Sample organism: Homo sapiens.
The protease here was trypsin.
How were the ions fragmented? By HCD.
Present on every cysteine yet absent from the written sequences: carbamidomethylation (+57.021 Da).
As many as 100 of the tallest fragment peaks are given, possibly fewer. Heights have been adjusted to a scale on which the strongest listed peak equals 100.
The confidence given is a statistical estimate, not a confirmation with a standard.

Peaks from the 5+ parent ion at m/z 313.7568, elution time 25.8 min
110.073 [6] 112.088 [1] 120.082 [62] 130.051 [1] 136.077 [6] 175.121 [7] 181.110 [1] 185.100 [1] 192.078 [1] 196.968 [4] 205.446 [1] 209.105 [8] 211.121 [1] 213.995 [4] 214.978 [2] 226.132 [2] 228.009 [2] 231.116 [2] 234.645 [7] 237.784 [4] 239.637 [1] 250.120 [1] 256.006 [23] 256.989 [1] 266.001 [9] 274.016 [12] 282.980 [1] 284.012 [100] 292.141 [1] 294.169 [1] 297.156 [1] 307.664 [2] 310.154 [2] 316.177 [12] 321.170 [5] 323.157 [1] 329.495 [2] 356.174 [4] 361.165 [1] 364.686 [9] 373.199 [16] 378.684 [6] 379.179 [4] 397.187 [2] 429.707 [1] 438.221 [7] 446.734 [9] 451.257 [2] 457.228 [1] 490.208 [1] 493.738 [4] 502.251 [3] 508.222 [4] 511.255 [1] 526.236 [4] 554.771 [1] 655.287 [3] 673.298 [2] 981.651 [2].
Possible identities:
  FAHTSEFNYHRR (confidence 99%)
Modified residues: none
Theoretical neutral mass: 1563.7331 Da
Mass error: +9.2 ppm
Matched intensity: 46%
Bonds covered: 8 of 11
Measured neutral mass: 1563.748 Da
Annotation: y(1)+ = 175.121; y(3)++ = 234.645; y(4)++ = 316.177; y(4)+++ = 211.121; y(5)++ = 373.199; y(6)++ = 446.734; y(7)++ = 511.255; y(8)++ = 554.771; b(3)+ = 356.174; b(6)+ = 673.298; y(3)-NH3+ = 451.257; y(3)-NH3++ = 226.132; y(4)-NH3++ = 307.664; y(5)-NH3++ = 364.686; y(6)-NH3++ = 438.221; y(7)-H2O++ = 502.251; b(6)-H2O+ = 655.287; prec-H2O^5 = 310.154; internal AH-CO = 181.110; internal AH = 209.105; internal HR = 294.169; internal AHTS = 397.187; imm H = 110.073; imm R-NH3 = 112.088; imm F = 120.082; imm Y = 136.077